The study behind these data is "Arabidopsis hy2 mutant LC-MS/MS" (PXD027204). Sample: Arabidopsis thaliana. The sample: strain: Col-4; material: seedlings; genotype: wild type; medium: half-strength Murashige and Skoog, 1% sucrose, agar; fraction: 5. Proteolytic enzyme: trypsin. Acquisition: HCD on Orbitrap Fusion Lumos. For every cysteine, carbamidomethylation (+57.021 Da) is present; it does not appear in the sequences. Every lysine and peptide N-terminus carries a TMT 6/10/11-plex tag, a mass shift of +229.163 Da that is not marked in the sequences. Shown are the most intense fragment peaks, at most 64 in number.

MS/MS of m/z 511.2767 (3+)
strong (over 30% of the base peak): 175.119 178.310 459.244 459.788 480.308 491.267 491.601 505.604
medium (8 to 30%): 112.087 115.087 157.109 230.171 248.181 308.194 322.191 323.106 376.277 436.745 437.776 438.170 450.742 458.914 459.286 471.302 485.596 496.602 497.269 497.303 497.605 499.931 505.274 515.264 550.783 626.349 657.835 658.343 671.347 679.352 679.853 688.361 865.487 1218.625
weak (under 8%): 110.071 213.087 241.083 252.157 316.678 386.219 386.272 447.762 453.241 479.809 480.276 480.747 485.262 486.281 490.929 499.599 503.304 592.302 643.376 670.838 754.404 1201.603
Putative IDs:
1) RQEQEEATRR, 0.99
Modifications: only the fixed ones
Molecular formula: C58[13C]4H107N22[15N]O22
Theoretical neutral mass: 1530.8066 Da
Error: +1.1 ppm
Backbone bonds with an ion: 8 of 9
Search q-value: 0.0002
Residues the ladder does not order: Q2-E3
Identified fragments: 112.087 = imm(R-NH3) | 157.109 = y(1)-H2O | 175.119 = y(1) | 230.171 = whole tag | 252.157 = y(4)++ | 316.678 = y(5)++ | 322.191 = b(3)++ | 386.219 = b(4)++ | 386.272 = b(1) | 450.742 = b(5)++ | 486.281 = y(4)-NH3 | 497.303 = b(2)-NH3 | 503.304 = y(4) | 505.274 = p-H2O+++ | 505.604 = p-NH3+++ | 515.264 = b(6)++ | 550.783 = b(7)++ | 592.302 = b(8)-H2O++ | 626.349 = b(3)-NH3 | 643.376 = b(3) | 670.838 = b(9)-NH3++ | 679.352 = b(9)++ | 679.853 = b(9)++ M+1 | 754.404 = b(4)-NH3 | 1201.603 = b(8)